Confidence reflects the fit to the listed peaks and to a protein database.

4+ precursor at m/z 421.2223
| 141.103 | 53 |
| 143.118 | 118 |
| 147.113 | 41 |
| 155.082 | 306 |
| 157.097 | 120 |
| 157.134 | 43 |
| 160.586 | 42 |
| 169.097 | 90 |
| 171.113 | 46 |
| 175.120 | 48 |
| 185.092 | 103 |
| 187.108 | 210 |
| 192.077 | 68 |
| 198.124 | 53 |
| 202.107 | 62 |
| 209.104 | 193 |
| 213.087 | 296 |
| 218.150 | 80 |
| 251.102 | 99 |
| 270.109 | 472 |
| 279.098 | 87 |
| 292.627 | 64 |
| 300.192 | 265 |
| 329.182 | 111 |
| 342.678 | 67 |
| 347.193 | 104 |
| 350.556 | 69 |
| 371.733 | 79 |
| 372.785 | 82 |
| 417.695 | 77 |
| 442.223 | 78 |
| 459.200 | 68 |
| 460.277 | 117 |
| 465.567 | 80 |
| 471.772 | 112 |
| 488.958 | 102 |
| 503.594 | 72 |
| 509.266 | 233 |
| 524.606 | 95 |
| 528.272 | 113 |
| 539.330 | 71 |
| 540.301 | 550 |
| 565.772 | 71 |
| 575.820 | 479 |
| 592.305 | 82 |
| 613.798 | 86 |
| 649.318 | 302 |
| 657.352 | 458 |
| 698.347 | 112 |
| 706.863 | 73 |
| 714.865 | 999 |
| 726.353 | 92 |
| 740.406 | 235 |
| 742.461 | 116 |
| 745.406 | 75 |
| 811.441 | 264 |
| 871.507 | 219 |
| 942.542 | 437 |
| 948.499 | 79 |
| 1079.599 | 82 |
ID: VGPDYAHAEARKSPAL
How sure: 99%
Mods: none | Chemical formula: C74H116N22O23 | Calculated mass: 1680.8584 Da | Mass error: +1.0 ppm | Explained intensity: 63% | Backbone bonds with an ion: 10 of 15 | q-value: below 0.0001
Explained peaks:
int PA-CO	141.103
int GP	155.082
b2	157.097
int PA	169.097
int SP	185.092
int AH	209.104
int PD	213.087
int DY-CO	251.102
int GPD	270.109
int DY	279.098
y3	300.192
y7^2+	371.733
y9^2+	471.772
y14^3+	509.266
y15^3+	528.272
y10^2+	540.301
y11^2+	575.820
y12^2+	657.352
y13^2+	714.865
y7	742.461
y8	871.507
y9	942.542
y10	1079.599

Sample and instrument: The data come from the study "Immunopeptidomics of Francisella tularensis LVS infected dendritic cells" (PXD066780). Undigested sample; no protease applied. The instrument used was Q Exactive.